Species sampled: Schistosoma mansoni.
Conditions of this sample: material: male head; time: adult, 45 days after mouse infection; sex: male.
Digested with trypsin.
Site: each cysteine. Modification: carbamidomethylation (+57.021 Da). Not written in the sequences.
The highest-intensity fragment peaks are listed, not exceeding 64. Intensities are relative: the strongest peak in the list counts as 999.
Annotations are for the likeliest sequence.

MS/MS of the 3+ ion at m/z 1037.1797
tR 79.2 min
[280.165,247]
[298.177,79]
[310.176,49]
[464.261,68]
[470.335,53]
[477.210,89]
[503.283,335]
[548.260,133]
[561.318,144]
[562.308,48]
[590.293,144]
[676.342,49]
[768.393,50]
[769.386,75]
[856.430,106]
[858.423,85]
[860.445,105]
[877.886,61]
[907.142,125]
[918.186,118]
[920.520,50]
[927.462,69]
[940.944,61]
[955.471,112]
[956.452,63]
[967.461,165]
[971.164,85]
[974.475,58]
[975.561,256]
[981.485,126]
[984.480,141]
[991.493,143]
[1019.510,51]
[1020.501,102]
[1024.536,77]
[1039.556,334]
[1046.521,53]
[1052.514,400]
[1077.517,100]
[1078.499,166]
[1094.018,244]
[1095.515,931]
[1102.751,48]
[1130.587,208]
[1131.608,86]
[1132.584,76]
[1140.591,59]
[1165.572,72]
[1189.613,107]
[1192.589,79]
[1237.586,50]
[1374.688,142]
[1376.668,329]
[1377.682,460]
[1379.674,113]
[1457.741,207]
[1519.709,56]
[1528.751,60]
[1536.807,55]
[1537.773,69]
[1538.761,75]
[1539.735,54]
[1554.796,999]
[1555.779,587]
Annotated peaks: internal PVT-18 = 280.165 | internal PVT = 298.177 | b5 = 464.261 | y5 = 503.283 | b11^2 = 548.260 | y8 = 768.393 | b15-18^2 = 769.386 | b10 = 967.461 | y11 = 1039.556 | b11-18 = 1077.517 | b11-17 = 1078.499 | b11 = 1095.515 | y12 = 1140.591 | b12 = 1192.589 | b14-18 = 1374.688 | y15 = 1457.741 | y16-18 = 1536.807 | y16-17 = 1537.773 | y16 = 1554.796 | b15 = 1555.779
Likeliest peptide: VGGIHSNTSNQPVTYPPGYTIASGHAPGTTK
Confidence in the match: 0.90
Modified residues: none; Precursor mass error: -3.0 ppm; Bonds covered: 10 of 30